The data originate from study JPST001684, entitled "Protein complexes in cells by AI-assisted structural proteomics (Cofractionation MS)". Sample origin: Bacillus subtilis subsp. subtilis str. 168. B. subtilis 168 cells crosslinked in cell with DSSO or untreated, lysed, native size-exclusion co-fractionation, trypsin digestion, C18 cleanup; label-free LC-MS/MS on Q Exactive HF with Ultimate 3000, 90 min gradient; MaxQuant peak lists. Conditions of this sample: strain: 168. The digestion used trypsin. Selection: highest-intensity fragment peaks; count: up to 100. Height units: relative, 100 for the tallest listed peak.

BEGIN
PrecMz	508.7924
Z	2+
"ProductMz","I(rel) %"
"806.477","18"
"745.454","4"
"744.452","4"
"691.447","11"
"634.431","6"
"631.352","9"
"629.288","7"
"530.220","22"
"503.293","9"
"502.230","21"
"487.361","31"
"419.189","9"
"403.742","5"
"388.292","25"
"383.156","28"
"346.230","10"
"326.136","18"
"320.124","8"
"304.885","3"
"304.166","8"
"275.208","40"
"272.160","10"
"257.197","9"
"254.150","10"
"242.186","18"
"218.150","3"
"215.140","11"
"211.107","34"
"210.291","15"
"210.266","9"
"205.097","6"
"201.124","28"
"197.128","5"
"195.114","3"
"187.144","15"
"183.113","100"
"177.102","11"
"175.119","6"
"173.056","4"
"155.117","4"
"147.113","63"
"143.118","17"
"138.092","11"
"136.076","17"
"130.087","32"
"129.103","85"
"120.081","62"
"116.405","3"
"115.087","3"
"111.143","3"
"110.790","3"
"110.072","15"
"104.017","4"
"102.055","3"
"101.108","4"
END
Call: (pyro)-QVDGFVIKK (almost certain)
Modified residues: cyclisation to pyroglutamate on the N-terminus
Intensity explained: 75%
Backbone bonds with an ion: 7 of 8
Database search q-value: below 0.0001
From protein: Aconitate hydratase A (citB, P09339)
Protein's organism: Bacillus subtilis
Observed mass: 1015.570 Da
Order not shown by the fragments: Q1-V2
Identified fragments: 147.11 y1, 275.21 y2, 388.29 y3, 487.36 y4, 634.43 y5, 691.45 y6, 346.23 y6²⁺, 806.48 y7, 403.74 y7²⁺, 211.11 b2, 326.14 b3, 383.16 b4, 530.22 b5, 629.29 b6, 129.10 y1-H2O, 130.09 y1-NH3, 257.20 y2-H2O, 183.11 a2, 502.23 a5, 173.06 internal DG, 177.10 internal GF-CO, 205.10 internal GF, 242.19 internal IK, 304.17 internal GFV, 320.12 internal DGF, 419.19 internal VDGF, 101.11 imm. K, 120.08 imm. F